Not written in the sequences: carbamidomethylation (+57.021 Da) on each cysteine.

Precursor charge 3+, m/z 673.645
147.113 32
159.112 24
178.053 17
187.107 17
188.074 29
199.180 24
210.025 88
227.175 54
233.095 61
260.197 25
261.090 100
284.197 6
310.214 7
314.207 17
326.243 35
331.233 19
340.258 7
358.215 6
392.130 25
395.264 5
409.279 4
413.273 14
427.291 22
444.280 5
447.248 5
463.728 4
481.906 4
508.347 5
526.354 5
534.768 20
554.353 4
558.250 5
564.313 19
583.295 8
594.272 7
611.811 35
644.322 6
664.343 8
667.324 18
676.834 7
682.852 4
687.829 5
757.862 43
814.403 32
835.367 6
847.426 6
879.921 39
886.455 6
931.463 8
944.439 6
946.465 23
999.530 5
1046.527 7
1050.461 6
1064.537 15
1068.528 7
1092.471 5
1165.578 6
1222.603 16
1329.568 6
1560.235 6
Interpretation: MEMLYEGPHDDEAAVAIK
Probability: 0.99
Modifications: none
Monoisotopic mass: 2017.9125 Da
Bond coverage: 11 of 17
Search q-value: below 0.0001
Protein: Elongation factor 2 (eef-2, P29691)
Taxon: Caenorhabditis elegans
Order not shown by the fragments: Y5-E6, D10-V15
Identified fragments:
147.113,y1
233.095,a2
260.197,y2
261.090,b2
284.197,int(VAI)
314.207,y3-NH3
331.233,y3
392.130,b3
413.273,y4-NH3
534.768,y10^2
583.295,y11^2
611.811,y12^2
667.324,y13-H2O^2
757.862,y14^2
814.403,y15^2
879.921,y16^2
931.463,y9
944.439,y17^2
1068.528,y10
1165.578,y11
1222.603,y12

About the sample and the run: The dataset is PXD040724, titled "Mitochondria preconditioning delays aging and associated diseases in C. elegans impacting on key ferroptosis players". The origin of the sample is Caenorhabditis elegans. About 4000 worms per sample lysed with a TissueLyser II, in-solution tryptic digestion, micro-SPE clean-up, LC-MS/MS on a Q Exactive. Experimental condition: material: whole worms; extract: tryptic digest of worm lysate. The peptides result from digestion with trypsin. Measurements were performed with Q Exactive as the instrument.